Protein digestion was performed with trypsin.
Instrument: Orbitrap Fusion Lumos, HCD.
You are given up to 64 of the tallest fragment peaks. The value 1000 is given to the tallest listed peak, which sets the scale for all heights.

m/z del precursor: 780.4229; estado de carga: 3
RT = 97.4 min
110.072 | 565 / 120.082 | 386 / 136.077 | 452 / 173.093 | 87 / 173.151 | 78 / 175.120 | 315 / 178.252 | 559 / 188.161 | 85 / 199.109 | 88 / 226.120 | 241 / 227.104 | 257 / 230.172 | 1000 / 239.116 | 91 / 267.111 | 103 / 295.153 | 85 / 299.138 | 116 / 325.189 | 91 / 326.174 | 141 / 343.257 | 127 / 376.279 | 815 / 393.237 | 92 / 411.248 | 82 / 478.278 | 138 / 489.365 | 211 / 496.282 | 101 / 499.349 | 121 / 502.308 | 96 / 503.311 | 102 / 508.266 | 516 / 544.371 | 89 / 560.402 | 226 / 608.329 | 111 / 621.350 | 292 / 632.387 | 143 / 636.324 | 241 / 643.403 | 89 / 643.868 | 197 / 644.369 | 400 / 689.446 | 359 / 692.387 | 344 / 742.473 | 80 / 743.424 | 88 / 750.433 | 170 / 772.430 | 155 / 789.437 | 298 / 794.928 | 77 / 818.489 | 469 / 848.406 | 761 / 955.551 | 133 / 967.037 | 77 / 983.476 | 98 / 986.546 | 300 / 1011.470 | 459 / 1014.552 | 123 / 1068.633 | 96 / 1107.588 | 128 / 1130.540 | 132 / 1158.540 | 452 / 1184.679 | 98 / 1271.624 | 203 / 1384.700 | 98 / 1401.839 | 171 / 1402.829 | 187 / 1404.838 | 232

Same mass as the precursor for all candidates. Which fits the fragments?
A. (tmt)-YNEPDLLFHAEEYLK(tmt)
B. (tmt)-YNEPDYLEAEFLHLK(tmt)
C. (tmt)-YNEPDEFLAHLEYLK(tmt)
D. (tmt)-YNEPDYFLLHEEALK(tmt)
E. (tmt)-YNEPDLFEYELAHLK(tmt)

Choose D, (tmt)-YNEPDYFLLHEEALK(tmt). How many b and y ions does each candidate match? 5 for A, 6 for B, 5 for C, 15 for D and 5 for E.

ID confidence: almost certain, 99%
Peaks accounted for: tag ion (230.172) | y1 (376.279) | b5 (848.406) | imm H (110.072) | y5 (818.489) | b6 (1011.470) | b7 (1158.540) | imm Y (136.077) | imm F (120.082) | y4 (689.446) | int EP (227.104) | b3 (636.324) | y3 (560.402) | y2 (489.365) | b8 (1271.624) | y6 2+ (478.278) | y6 (955.551) | a7 (1130.540) | a3 (608.329) | int HE (267.111) | a6 (983.476) | b9 (1384.700) | y7 (1068.633) | b1 (393.237) | int HE-CO (239.116) | int EP-CO (199.109)